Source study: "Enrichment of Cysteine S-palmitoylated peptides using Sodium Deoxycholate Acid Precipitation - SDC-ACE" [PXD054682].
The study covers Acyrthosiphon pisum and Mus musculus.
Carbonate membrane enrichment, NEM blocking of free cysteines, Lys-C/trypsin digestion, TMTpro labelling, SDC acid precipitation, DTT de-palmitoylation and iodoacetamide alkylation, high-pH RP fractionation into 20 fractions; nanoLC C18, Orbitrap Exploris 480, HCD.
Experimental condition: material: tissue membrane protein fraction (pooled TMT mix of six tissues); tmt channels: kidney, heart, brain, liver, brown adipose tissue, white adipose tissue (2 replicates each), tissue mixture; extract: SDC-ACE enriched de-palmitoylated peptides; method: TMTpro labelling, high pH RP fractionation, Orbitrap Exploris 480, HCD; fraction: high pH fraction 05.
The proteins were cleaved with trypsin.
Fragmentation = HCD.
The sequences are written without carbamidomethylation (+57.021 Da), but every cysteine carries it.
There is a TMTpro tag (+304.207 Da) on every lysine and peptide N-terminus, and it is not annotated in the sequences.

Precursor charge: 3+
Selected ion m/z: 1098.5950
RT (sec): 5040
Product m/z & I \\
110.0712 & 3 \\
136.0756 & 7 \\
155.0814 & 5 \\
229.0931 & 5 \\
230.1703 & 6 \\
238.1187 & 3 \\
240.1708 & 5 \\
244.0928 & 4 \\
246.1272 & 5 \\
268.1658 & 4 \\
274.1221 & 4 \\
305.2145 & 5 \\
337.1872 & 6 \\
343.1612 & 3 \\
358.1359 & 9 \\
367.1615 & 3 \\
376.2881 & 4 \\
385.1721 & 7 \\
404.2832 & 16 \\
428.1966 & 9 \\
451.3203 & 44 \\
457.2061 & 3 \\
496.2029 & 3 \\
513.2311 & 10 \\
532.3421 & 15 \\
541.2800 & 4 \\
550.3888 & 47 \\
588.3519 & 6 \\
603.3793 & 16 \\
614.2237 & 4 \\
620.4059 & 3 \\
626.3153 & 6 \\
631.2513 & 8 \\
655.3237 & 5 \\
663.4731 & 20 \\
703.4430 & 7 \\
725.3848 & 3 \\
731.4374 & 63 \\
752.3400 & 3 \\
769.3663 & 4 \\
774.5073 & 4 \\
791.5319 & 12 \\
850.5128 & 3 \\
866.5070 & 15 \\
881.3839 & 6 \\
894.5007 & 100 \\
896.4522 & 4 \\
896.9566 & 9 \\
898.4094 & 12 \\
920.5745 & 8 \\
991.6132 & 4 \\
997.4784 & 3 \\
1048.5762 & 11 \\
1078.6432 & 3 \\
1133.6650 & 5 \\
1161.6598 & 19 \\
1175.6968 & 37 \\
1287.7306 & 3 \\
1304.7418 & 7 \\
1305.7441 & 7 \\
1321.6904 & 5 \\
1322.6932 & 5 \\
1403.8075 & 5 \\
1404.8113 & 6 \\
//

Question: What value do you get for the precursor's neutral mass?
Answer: That works out to 3292.763 Da: (m/z − 1.00728) × 3.

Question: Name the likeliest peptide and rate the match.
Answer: VQAQYPGICINNEVVEPSAEQIVK, near certain, 99%

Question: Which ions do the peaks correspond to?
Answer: 451.3203 y1+, 550.3888 y2+, 663.4731 y3+, 791.5319 y4+, 920.5745 y5+, 991.6132 y6+, 1078.6432 y7+, 1175.6968 y8+, 588.3519 y8++, 1304.7418 y9+, 1403.8075 y10+, 404.2832 b1+, 532.3421 b2+, 603.3793 b3+, 731.4374 b4+, 894.5007 b5+, 1048.5762 b7+, 1161.6598 b8+, 1321.6904 b9+, 774.5073 y4-NH3+, 376.2881 a1+, 703.4430 a4+, 866.5070 a5+, 1133.6650 a8+, 155.0814 int(PG), 229.0931 int(NN), 244.0928 int(NE), 246.1272 int(IC-CO), 268.1658 int(PGI), 274.1221 int(IC), 343.1612 int(NEV), 358.1359 int(NNE), 385.1721 int(EPSA), 428.1966 int(PGIC), 457.2061 int(NNEV), 513.2311 int(PSAEQ), 541.2800 int(PGICI), 626.3153 int(PSAEQI), 655.3237 int(PGICIN), 136.0756 immonium Y, 305.2145 whole tag, 1305.7441 y9+ isotope, 1322.6932 b9+ isotope, 1404.8113 y10+ isotope

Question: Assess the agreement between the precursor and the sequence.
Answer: Theoretical m/z = 1098.5947, thus error = +0.3 ppm.